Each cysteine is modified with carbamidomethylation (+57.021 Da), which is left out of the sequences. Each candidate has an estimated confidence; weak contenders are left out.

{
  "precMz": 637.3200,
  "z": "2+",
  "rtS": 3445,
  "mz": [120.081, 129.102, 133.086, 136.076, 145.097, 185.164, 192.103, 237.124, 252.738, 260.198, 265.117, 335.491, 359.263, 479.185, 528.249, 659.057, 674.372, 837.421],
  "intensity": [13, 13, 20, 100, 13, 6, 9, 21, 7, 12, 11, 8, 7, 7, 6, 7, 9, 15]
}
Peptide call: ATYTYADEVLK
Match probability: 0.85
Could also be: nothing close
Monoisotopic mass: 1272.6238 Da
Share of listed intensity explained: 70%
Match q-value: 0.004
Protein: Phosphatidyl synthase (KXV57_006656, A0A229WF72)
Protein positions: 367-377
Protein's organism: Aspergillus fumigatus
Precursor neutral mass: 1272.625 Da
Order taken from the database: A1-T4, A6-E8, L10-K11
What each peak is: 129.102 is y1-H2O, 136.076 is Y immonium, 145.097 is a2, 237.124 is int. TY-CO, 260.198 is y2, 265.117 is int. TY, 359.263 is y3, 674.372 is y6, 837.421 is y7

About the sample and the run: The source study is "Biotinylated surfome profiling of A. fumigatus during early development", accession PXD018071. The sample is from Aspergillus fumigatus CEA10. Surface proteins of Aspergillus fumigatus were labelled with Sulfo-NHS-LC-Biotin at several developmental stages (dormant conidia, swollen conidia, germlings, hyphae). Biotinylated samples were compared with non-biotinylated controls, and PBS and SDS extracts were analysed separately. Recorded for this sample: strain: CEA10; extract: SDS buffer extract. The digesting enzyme was trypsin. Spectra were acquired on Q Exactive HF.